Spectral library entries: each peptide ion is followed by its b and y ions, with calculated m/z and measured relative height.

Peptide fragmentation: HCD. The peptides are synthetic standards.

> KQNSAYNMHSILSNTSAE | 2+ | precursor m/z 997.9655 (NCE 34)
148.060 : 55% <y1> | 219.098 : 41% <y2> | 257.161 : 28% <b2> | 306.130 : 14% <y3> | 371.204 : 16% <b3>
407.177 : 9% <y4> | 458.236 : 9% <b4> | 521.220 : 5% <y5> | 529.273 : 8% <b5> | 537.743 : 60% <b9²⁺>
581.259 : 100% <b10²⁺> | 637.801 : 9% <b11²⁺> | 692.336 : 13% <b6> | 694.343 : 8% <b12²⁺> | 806.379 : 22% <b7>
937.420 : 35% <b8>

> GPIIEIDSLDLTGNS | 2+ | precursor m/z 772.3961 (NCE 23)
155.081 : 18% <b2> | 220.093 : 42% <y2> | 268.166 : 62% <b3> | 277.114 : 36% <y3> | 378.162 : 100% <y4>
381.250 : 54% <b4> | 491.246 : 25% <y5> | 510.292 : 62% <b5> | 606.273 : 43% <y6> | 623.376 : 98% <b6>
738.403 : 48% <b7> | 806.389 : 15% <y8> | 825.435 : 18% <b8> | 921.416 : 33% <y9> | 938.519 : 43% <b9>
1034.500 : 22% <y10> | 1053.546 : 73% <b10> | 1163.543 : 27% <y11> | 1166.630 : 72% <b11> | 1267.678 : 60% <b12>
1324.699 : 16% <b13>

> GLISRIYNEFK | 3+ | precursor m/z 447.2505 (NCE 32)
147.113 : 24% <y1> | 171.113 : 13% <b2> | 284.197 : 1% <b3> | 294.181 : 32% <y2> | 423.224 : 2% <y3>
485.261 : 2% <y7²⁺> | 527.330 : 3% <b5> | 528.777 : 51% <y8²⁺> | 537.267 : 4% <y4> | 585.319 : 100% <y9²⁺>
640.414 : 1% <b6> | 641.861 : 1% <y10²⁺> | 700.330 : 4% <y5> | 813.414 : 3% <y6> | 1056.547 : 2% <y8>

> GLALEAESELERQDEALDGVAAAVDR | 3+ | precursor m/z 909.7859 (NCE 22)
171.113 : 6% <b2> | 175.119 : 5% <y1> | 242.150 : 20% <b3> | 290.146 : 13% <y2> | 355.234 : 11% <b4>
389.214 : 17% <y3> | 460.251 : 34% <y4> | 484.277 : 13% <b5> | 493.767 : 6% <y10²⁺> | 531.289 : 49% <y5>
555.314 : 10% <b6> | 593.807 : 2% <y12²⁺> | 602.326 : 94% <y6> | 649.833 : 6% <b12²⁺> | 651.320 : 1% <y13²⁺>
684.356 : 11% <b7> | 701.394 : 16% <y7> | 713.862 : 7% <b13²⁺> | 715.350 : 4% <y14²⁺> | 758.416 : 63% <y8>
771.376 : 22% <b14²⁺> | 771.388 : 22% <b8> | 793.400 : 18% <y15²⁺> | 835.897 : 52% <b15²⁺> | 857.921 : 15% <y16²⁺>
871.416 : 100% <b16²⁺> | 873.442 : 87% <y9> | 900.431 : 8% <b9> | 914.463 : 14% <y17²⁺> | 927.958 : 38% <b17²⁺>
978.985 : 10% <y18²⁺> | 985.471 : 38% <b18²⁺> | 986.527 : 45% <y10> | 1013.515 : 8% <b10> | 1013.982 : 32% <b19²⁺>
1022.501 : 21% <y19²⁺> | 1057.564 : 20% <y11> | 1063.516 : 32% <b20²⁺> | 1087.022 : 17% <y20²⁺> | 1099.035 : 22% <b21²⁺>
1122.541 : 30% <y21²⁺> | 1134.553 : 12% <b22²⁺> | 1142.558 : 8% <b11> | 1170.072 : 5% <b23²⁺> | 1186.606 : 5% <y12>
1187.062 : 27% <y22²⁺> | 1219.606 : 3% <b24²⁺> | 1243.604 : 6% <y23²⁺> | 1279.122 : 5% <y24²⁺> | 1298.659 : 6% <b12>
1301.633 : 4% <y13> | 1426.717 : 3% <b13> | 1429.692 : 2% <y14> | 1541.744 : 2% <b14> | 1670.787 : 2% <b15>
1741.824 : 3% <b16> | 1854.908 : 1% <b17>

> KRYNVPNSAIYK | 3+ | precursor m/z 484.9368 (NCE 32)
147.113 : 45% <y1> | 224.637 : 1% <b3²⁺> | 281.658 : 15% <b4²⁺> | 285.203 : 4% <b2> | 310.176 : 58% <y2>
331.193 : 18% <b5²⁺> | 379.719 : 4% <b6²⁺> | 396.716 : 60% <y7²⁺> | 423.260 : 20% <y3> | 436.741 : 5% <b7²⁺>
446.250 : 2% <y8²⁺> | 448.267 : 7% <b3> | 480.257 : 9% <b8²⁺> | 494.297 : 13% <y4> | 515.775 : 23% <b9²⁺>
562.310 : 75% <b4> | 572.317 : 6% <b10²⁺> | 581.329 : 36% <y5> | 661.378 : 50% <b5> | 662.854 : 3% <y11²⁺>
695.372 : 49% <y6> | 792.425 : 100% <y7> | 872.474 : 2% <b7> | 1030.543 : 9% <b9> | 1143.627 : 2% <b10>

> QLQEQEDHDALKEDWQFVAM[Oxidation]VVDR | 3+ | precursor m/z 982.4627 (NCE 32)
175.119 : 100% <y1> | 242.150 : 34% <b2> | 290.146 : 15% <y2> | 370.208 : 24% <b3> | 389.214 : 13% <y3>
488.283 : 18% <y4> | 499.251 : 15% <b4> | 635.318 : 22% <y5> | 706.355 : 56% <y6> | 805.424 : 53% <y7>
819.901 : 10% <y13²⁺> | 840.379 : 12% <b14²⁺> | 952.492 : 78% <y8> | 1038.004 : 16% <y17²⁺> | 1080.551 : 43% <y9>
1123.465 : 8% <b9> | 1160.039 : 9% <y19²⁺> | 1266.630 : 29% <y10> | 1288.590 : 13% <y21²⁺> | 1307.586 : 17% <b11>

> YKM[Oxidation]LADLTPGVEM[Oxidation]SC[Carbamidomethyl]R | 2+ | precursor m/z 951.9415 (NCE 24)
175.119 : 5% <y1> | 292.166 : 17% <b2> | 422.182 : 3% <y3> | 439.201 : 9% <b3> | 552.285 : 11% <b4>
569.217 : 5% <y4> | 623.322 : 16% <b5> | 698.260 : 8% <y5> | 738.349 : 19% <b6> | 851.433 : 16% <b7>
951.402 : 100% <y8> | 1052.450 : 35% <y9> | 1165.534 : 21% <y10> | 1205.623 : 4% <b11> | 1280.561 : 24% <y11>
1351.598 : 20% <y12> | 1464.682 : 8% <y13> | 1611.718 : 8% <y14>

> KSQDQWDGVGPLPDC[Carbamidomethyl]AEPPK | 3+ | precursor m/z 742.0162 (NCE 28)
147.113 : 3% <y1> | 244.166 : 5% <y2> | 341.218 : 42% <y3> | 344.193 : 1% <b3> | 457.208 : 38% <y8²⁺>
459.220 : 1% <b4> | 470.261 : 1% <y4> | 473.207 : 1% <b8²⁺> | 513.750 : 3% <y9²⁺> | 522.741 : 1% <b9²⁺>
551.252 : 6% <b10²⁺> | 562.276 : 13% <y10²⁺> | 587.278 : 4% <b5> | 590.787 : 16% <y11²⁺> | 599.778 : 3% <b11²⁺>
701.329 : 8% <y6> | 773.358 : 4% <b6> | 816.356 : 4% <y7> | 819.385 : 1% <y15²⁺> | 888.385 : 7% <b7>
913.408 : 100% <y8> | 945.406 : 19% <b8> | 1026.492 : 10% <y9> | 1044.474 : 30% <b9> | 1101.496 : 26% <b10>
1123.545 : 17% <y10> | 1180.567 : 16% <y11> | 1311.633 : 7% <b12>

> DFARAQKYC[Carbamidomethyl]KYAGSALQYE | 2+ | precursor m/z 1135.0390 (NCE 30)
148.060 : 6% <y1> | 263.103 : 1% <b2> | 311.124 : 7% <y2> | 334.140 : 2% <b3> | 439.182 : 10% <y3>
490.241 : 9% <b4> | 552.266 : 4% <y4> | 561.278 : 5% <b5> | 623.304 : 2% <y5> | 634.814 : 4% <b10²⁺>
689.337 : 14% <b6> | 716.346 : 4% <b11²⁺> | 751.864 : 8% <b12²⁺> | 767.357 : 5% <y7> | 780.375 : 5% <b13²⁺>
817.432 : 18% <b7> | 823.891 : 14% <b14²⁺> | 838.394 : 7% <y8> | 859.409 : 35% <b15²⁺> | 915.951 : 69% <b16²⁺>
979.981 : 100% <b17²⁺> | 980.495 : 67% <b8> | 1001.457 : 3% <y9> | 1003.991 : 7% <y17²⁺> | 1061.512 : 56% <b18²⁺>
1077.526 : 22% <y18²⁺> | 1129.552 : 3% <y10> | 1140.526 : 4% <b9> | 1268.620 : 15% <b10> | 1431.684 : 7% <b11>
1452.646 : 2% <y12> | 1502.721 : 4% <b12>

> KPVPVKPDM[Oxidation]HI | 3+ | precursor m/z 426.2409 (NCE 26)
132.102 : 8% <y1> | 226.155 : 5% <b2> | 269.161 : 6% <y2> | 314.642 : 42% <y5²⁺> | 325.223 : 30% <b3>
373.750 : 1% <b7²⁺> | 378.689 : 6% <y6²⁺> | 416.196 : 11% <y3> | 422.276 : 7% <b4> | 428.223 : 1% <y7²⁺>
431.263 : 5% <b8²⁺> | 476.750 : 100% <y8²⁺> | 504.781 : 1% <b9²⁺> | 521.345 : 36% <b5> | 526.284 : 14% <y9²⁺>
531.223 : 3% <y4> | 573.310 : 18% <b10²⁺> | 574.810 : 38% <y10²⁺> | 628.276 : 47% <y5> | 649.440 : 8% <b6>
756.371 : 5% <y6> | 855.439 : 2% <y7> | 952.492 : 21% <y8>

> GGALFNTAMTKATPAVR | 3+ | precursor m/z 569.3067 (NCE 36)
115.050 : 10% <b2> | 175.119 : 29% <y1> | 186.087 : 66% <b3> | 221.642 : 4% <y4²⁺> | 274.187 : 2% <y2>
299.171 : 13% <b4> | 345.224 : 4% <y3> | 371.732 : 8% <y7²⁺> | 422.256 : 9% <y8²⁺> | 442.277 : 58% <y4>
446.240 : 1% <b5> | 487.776 : 13% <y9²⁺> | 523.295 : 20% <y10²⁺> | 543.325 : 43% <y5> | 573.819 : 27% <y11²⁺>
614.362 : 100% <y6> | 630.840 : 47% <y12²⁺> | 704.374 : 64% <y13²⁺> | 742.457 : 58% <y7> | 760.916 : 12% <y14²⁺>
843.505 : 98% <y8> | 974.545 : 66% <y9> | 1045.582 : 40% <y10> | 1146.630 : 19% <y11> | 1260.673 : 6% <y12>

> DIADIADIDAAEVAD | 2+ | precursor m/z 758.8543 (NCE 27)
134.045 : 33% <y1> | 205.082 : 76% <y2> | 229.118 : 87% <b2> | 300.155 : 54% <b3> | 304.150 : 34% <y3>
415.182 : 100% <b4> | 528.266 : 37% <b5> | 599.304 : 32% <b6> | 714.330 : 54% <b7> | 827.415 : 21% <b8>
942.441 : 28% <b9> | 1013.479 : 36% <b10> | 1084.516 : 36% <b11> | 1213.558 : 33% <b12>

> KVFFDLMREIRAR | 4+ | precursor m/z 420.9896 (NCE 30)
175.119 : 13% <y1> | 228.171 : 1% <b2> | 246.156 : 2% <y2> | 258.174 : 41% <y4²⁺> | 348.875 : 29% <y8³⁺>
375.239 : 2% <b3> | 387.217 : 2% <y9³⁺> | 436.240 : 9% <y10³⁺> | 485.263 : 100% <y11³⁺> | 518.285 : 84% <y12³⁺>
519.284 : 8% <b8²⁺> | 522.808 : 4% <y8²⁺> | 580.322 : 8% <y9²⁺> | 583.805 : 1% <b9²⁺> | 653.856 : 18% <y10²⁺>
727.390 : 11% <y11²⁺>

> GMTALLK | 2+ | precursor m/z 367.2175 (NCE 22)
147.113 : 8% <y1> | 189.069 : 16% <b2> | 260.197 : 8% <y2> | 273.186 : 4% <y5²⁺> | 290.117 : 3% <b3>
338.707 : 4% <y6²⁺> | 361.154 : 1% <b4> | 373.281 : 8% <y3> | 444.318 : 15% <y4> | 474.238 : 1% <b5>
545.366 : 100% <y5> | 587.322 : 1% <b6> | 676.406 : 1% <y6>